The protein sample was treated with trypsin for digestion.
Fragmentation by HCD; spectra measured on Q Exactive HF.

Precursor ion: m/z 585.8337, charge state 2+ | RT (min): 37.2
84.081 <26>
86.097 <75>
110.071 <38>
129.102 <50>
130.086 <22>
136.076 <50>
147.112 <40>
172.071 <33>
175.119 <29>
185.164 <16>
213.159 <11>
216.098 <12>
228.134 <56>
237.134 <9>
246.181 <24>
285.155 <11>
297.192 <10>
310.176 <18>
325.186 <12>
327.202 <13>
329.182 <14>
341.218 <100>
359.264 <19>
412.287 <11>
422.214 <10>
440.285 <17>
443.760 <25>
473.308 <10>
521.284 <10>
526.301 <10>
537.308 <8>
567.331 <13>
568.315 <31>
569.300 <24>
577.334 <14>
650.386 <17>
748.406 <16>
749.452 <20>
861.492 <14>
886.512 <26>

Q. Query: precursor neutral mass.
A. 1169.653 Da, where the mass equals 2 times (m/z − 1.00728).

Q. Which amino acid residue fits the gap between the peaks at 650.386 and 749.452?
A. The gap comes to 99.066. The residue that fits is valine (V), residue mass 99.068.

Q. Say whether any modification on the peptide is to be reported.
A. No, none to report.

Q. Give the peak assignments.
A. 147.112 y1 +K; 310.176 y2 +Y; 650.386 y5 +INL; 749.452 y6 +V; 886.512 y7 +H; 443.760 y7++; 172.071 b2 +NG; 285.155 b3 +I; 422.214 b4 +H; 521.284 b5 +V; 748.406 b7 +IN; 861.492 b8 +L; 129.102 y1-H2O; 130.086 y1-NH3; 185.164 internal VI-CO; 213.159 internal VI; 228.134 internal IN; 237.134 internal HV; 327.202 internal VIN; 341.218 internal INL; 440.285 internal VINL; 84.081 imm. K-NH3; 86.097 imm. L/I; 110.071 imm. H; 136.076 imm. Y

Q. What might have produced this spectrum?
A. NGIHVINLYK
Confidence: 99%

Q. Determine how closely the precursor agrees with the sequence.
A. Computed m/z 585.8351, giving -2.4 ppm error.

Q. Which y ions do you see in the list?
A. y1, y2, y5, y6 and y7.